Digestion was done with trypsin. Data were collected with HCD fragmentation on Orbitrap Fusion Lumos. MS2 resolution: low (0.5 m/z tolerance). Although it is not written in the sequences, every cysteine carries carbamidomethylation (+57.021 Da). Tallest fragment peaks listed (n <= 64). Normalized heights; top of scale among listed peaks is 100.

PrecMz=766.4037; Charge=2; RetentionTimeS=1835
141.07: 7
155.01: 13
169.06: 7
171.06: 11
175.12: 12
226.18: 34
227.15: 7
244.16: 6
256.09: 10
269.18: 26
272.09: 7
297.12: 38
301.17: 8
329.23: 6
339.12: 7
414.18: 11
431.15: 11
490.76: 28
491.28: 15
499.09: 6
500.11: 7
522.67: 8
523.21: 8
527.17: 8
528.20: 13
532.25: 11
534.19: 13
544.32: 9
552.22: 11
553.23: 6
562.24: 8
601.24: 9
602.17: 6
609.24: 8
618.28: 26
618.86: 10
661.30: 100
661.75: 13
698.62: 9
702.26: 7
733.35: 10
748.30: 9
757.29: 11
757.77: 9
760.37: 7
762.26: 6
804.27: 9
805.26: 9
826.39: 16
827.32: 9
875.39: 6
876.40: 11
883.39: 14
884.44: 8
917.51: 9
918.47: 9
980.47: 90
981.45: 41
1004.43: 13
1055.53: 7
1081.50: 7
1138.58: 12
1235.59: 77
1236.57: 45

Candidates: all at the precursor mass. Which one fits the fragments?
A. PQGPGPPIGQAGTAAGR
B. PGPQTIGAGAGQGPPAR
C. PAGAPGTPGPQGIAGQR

C, i.e. PAGAPGTPGPQGIAGQR.

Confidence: very strong, 99%
Explained peaks: 980.47 y10, 1235.59 y13, 1236.57 y13 M+1, 981.45 y10 M+1, 297.12 b4, 226.18 b3, 490.76 y10²⁺, 269.18 a4, 618.28 y13²⁺, 826.39 y8, 883.39 y9, 534.19 b7-H2O, 1138.58 y12, 175.12 y1, 757.29 precursor-H2O²⁺, 431.15 y4, 532.25 y11-H2O²⁺, 552.22 b7, 414.18 y4-NH3 or y8²⁺, 827.32 y8 M+1, 544.32 y5, 601.24 y6, 884.44 y9 M+1, 527.17 y5-NH3, 1081.50 y11, 141.07 a2, 169.06 b2